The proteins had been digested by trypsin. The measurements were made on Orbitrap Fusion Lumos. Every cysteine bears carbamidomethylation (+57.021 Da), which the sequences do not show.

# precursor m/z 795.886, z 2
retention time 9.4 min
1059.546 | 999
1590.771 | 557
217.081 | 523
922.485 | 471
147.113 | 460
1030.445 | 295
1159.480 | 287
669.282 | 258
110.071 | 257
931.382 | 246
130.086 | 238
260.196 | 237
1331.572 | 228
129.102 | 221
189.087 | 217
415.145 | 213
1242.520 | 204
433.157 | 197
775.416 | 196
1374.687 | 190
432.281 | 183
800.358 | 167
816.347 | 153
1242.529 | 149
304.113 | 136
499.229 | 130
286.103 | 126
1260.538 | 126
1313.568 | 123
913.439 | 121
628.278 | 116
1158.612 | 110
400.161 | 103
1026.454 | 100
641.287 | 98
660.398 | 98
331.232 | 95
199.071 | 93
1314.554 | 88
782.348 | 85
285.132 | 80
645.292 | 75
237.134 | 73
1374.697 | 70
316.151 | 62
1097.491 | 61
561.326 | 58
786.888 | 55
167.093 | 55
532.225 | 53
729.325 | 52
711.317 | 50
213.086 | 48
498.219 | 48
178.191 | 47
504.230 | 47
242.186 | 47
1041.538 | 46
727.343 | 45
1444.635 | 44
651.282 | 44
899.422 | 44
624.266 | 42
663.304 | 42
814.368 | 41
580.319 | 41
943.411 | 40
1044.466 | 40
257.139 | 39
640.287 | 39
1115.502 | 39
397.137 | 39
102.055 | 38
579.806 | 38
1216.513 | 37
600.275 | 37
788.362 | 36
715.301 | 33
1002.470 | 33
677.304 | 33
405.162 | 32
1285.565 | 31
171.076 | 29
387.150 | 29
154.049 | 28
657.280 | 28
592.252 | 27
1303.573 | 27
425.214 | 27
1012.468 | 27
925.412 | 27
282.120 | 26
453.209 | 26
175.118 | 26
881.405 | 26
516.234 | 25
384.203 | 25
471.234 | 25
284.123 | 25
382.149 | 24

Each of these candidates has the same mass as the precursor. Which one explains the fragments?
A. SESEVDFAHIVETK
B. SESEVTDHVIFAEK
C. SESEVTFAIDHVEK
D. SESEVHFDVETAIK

The answer is D, SESEVHFDVETAIK. Tally of matched b and y ions: 11 for A, 11 for B, 10 for C and 23 for D.

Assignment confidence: confident
Peak assignments: 102.055 imm(E), 110.071 imm(H), 129.102 y1-H2O, 130.086 y1-NH3, 147.113 y1, 189.087 a2, 199.071 b2-H2O, 217.081 b2, 237.134 int VH, 242.186 y2-H2O, 257.139 int HF-CO, 260.196 y2, 285.132 int HF, 286.103 b3-H2O, 304.113 b3, 316.151 int SEV, 331.232 y3, 384.203 int VHF, 400.161 int HFD, 405.162 a4, 415.145 b4-H2O, 432.281 y4, 433.157 b4, 453.209 int SEVH, 499.229 int VHFD, 504.230 a5, 532.225 b5, 561.326 y5, 579.806 y10++, 641.287 a6, 657.280 b12-H2O++, 660.398 y6, 669.282 b6, 775.416 y7, 786.888 p-H2O++, 816.347 b7, 922.485 y8, 931.382 b8, 1030.445 b9, 1041.538 y9-H2O, 1059.546 y9, 1158.612 y10, 1159.480 b10, 1242.529 b11-H2O, 1260.538 b11, 1303.573 a12, 1313.568 b12-H2O, 1331.572 b12, 1374.687 y12, 1590.771 p